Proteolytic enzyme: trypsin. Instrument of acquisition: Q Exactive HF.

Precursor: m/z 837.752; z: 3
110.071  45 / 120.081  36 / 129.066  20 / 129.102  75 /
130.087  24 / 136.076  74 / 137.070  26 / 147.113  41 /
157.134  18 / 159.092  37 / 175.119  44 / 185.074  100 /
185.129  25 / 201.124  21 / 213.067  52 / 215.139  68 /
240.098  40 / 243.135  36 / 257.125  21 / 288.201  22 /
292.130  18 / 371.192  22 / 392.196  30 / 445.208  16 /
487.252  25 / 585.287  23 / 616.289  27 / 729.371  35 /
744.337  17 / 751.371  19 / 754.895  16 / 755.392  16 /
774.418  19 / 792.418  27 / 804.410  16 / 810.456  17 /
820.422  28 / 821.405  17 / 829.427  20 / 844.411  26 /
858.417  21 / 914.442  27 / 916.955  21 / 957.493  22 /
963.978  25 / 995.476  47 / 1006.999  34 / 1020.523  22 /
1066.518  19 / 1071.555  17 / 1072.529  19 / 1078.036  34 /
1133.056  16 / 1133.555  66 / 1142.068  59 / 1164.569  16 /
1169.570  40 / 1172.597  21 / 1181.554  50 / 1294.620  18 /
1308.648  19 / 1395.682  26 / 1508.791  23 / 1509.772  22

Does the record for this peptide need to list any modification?
None.

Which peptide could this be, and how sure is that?
1. IEQQYQNVLTLWHESHINMK | 99%

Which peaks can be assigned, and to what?
147.113 [y1], 392.196 [y3], 729.371 [y6], 858.417 [y7], 995.476 [y8], 1181.554 [y9], 1294.620 [y10], 1395.682 [y11], 1508.791 [y12], 754.895 [y12++], 804.410 [y13++], 1006.999 [y16++], 243.135 [b2], 371.192 [b3], 129.102 [y1-H2O], 130.087 [y1-NH3], 916.955 [y15-NH3++], 215.139 [a2], 110.071 [imm. H], 136.076 [imm. Y], 159.092 [imm. W], 755.392 [y12++ 13C]

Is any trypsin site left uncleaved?
None present.

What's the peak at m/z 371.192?
m/z 371.192 is identified as b3, representing the first 3 residues (IEQ), charge 1+.

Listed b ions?
b2 and b3.

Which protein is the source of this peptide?
Dystonin (DST, Q03001), residues 955 to 974.